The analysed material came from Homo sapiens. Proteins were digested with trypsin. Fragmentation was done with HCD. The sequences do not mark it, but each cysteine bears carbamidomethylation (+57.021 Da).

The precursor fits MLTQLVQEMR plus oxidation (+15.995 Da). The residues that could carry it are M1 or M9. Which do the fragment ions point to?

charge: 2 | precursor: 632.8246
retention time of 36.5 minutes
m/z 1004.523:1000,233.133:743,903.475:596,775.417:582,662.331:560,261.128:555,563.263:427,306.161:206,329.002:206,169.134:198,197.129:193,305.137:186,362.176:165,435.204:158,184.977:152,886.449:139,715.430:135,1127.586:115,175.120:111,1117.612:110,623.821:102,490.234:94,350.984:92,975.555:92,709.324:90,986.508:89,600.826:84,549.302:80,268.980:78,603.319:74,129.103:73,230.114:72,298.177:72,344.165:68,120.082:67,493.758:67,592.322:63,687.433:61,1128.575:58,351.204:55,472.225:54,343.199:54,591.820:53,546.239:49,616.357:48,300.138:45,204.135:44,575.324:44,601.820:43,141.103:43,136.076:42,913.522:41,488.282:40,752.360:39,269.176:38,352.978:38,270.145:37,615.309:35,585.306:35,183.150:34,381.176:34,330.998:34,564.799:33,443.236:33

The answer is M1, corresponding to M(+15.99)LTQLVQEMR. The assignment to M1 agrees with y6+ at 775.417, y7+ at 903.475 and y8+ at 1004.523, while the assignment to M9 does not.

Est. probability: 0.99
Assigned peaks:
- y1+, 175.120
- b2-CH4SO+, 197.129
- int TQ, 230.114
- a2+, 233.133
- b2+, 261.128
- b3-CH4SO+, 298.177
- y2+, 306.161
- int LTQ, 343.199
- b3-H2O+, 344.165
- b3+, 362.176
- y3+, 435.204
- y7-H2O++, 443.236
- b4-H2O+, 472.225
- b4+, 490.234
- y8-H2O++, 493.758
- y4-NH3+, 546.239
- y4+, 563.263
- a5+, 575.324
- b5-H2O+, 585.306
- precursor-CH4SO++, 600.826
- b5+, 603.319
- precursor-H2O++, 623.821
- y5+, 662.331
- y6+, 775.417
- y7-NH3+, 886.449
- y7+, 903.475
- y8-H2O+, 986.508
- y8+, 1004.523
- y9+, 1117.612